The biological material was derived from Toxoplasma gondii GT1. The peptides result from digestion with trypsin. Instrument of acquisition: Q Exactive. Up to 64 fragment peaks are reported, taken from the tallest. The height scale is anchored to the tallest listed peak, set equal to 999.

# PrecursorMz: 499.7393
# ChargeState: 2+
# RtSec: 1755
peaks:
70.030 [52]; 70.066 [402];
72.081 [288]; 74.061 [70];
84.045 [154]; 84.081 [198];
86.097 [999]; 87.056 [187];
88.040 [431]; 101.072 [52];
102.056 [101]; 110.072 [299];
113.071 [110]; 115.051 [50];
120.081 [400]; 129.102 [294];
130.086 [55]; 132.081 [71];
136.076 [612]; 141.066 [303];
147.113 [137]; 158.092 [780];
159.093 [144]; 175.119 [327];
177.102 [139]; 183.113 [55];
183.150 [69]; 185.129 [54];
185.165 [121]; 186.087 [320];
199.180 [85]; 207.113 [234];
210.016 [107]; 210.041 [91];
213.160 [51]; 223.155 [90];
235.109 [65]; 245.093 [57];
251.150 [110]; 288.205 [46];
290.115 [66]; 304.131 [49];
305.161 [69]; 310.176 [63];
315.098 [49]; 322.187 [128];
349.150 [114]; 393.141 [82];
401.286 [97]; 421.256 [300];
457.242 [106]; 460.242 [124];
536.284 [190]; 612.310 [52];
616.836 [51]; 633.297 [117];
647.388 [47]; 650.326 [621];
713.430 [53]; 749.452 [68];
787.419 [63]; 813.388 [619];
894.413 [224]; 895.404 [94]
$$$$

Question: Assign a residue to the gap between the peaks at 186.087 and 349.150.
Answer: Here the gap is 163.063, a match for tyrosine (Y) with its residue mass of 163.063.

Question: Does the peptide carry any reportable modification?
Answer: No, none to report.

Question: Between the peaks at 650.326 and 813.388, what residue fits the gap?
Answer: They sit 163.062 apart, and that matches tyrosine (Y) (residue mass 163.063).

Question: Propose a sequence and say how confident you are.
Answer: NAYNDVFR
P(correct): 0.99

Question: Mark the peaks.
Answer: 175.119 y1; 322.187 y2; 421.256 y3; 536.284 y4; 650.326 y5; 813.388 y6; 186.087 b2; 349.150 b3; 305.161 y2-NH3; 633.297 y5-NH3; 87.056 a1; 158.092 a2; 207.113 internal AY-CO; 235.109 internal AY; 393.141 internal YND; 72.081 Imm-V; 88.040 Imm-D; 120.081 Imm-F; 136.076 Imm-Y

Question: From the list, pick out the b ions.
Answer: b2 and b3.